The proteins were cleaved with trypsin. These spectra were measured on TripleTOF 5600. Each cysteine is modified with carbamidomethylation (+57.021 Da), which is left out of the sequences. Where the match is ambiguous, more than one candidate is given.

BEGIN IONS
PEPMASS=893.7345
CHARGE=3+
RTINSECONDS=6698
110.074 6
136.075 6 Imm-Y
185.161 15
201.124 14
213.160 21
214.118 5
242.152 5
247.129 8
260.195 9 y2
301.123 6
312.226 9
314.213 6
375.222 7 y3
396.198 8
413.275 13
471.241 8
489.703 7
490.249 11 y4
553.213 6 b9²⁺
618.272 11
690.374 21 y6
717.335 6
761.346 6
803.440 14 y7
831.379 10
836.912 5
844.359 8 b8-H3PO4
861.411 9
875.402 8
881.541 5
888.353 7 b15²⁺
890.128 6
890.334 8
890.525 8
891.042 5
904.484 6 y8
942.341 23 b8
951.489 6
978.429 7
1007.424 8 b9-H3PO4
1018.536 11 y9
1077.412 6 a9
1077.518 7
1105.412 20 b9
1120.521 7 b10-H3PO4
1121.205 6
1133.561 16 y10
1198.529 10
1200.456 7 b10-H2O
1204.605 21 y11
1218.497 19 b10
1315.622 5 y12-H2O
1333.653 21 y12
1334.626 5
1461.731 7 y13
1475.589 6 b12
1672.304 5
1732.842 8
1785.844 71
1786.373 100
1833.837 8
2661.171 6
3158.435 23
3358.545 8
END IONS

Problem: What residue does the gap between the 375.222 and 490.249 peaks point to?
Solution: Gap of 115.027 observed, consistent with residue mass 115.027 for aspartate (D).

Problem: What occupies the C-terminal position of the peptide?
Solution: Lysine (K)

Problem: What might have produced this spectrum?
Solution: {"RGS(+79.97)ADM(+15.99)LDYLQEADNTISLDDIK": "good, 95%"}

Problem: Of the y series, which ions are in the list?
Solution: y2, y3, y4, y6, y7, y8, y9, y10, y11, y12 and y13.

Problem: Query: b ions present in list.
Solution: b8, b9, b10, b12 and b15.

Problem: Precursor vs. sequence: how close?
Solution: Error in ppm: +1.3 (calculated m/z 893.7334).

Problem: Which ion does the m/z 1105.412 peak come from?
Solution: m/z 1105.412 is due to b9, that is, the first 9 residues (RGSADMLDY), charge 1+.